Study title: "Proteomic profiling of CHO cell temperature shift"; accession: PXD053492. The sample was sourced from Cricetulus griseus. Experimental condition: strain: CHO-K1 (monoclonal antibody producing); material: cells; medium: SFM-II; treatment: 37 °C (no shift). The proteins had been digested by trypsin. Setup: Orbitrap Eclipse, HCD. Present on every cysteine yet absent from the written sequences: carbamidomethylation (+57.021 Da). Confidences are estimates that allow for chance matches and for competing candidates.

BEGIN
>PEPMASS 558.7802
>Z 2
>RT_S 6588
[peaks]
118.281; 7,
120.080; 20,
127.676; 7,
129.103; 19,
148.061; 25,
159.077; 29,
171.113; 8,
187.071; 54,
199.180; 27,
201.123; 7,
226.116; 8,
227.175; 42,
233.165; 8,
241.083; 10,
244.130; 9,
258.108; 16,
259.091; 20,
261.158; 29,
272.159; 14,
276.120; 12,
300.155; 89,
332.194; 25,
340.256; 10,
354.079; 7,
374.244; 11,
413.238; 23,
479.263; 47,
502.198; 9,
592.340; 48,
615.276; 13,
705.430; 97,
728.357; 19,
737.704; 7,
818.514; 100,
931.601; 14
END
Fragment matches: y1 148.061, y2 276.120, b2 171.113, b3 300.155, b5 615.276, b6 728.357, y2-H2O 258.108, y2-NH3 259.091, a3 272.159
ID: IGEWELIQE, 99%
Chemical formula: C51H77N11O17
Theoretical neutral mass: 1115.5499 Da
Share of listed intensity explained: 24%
Backbone bonds with an ion: 6 of 8
Protein match: Ubiquitin carboxyl-terminal hydrolase (Usp5, A0A8C2QCW6)
Protein positions: 304-312
Peptide ends: one end was not made by the enzyme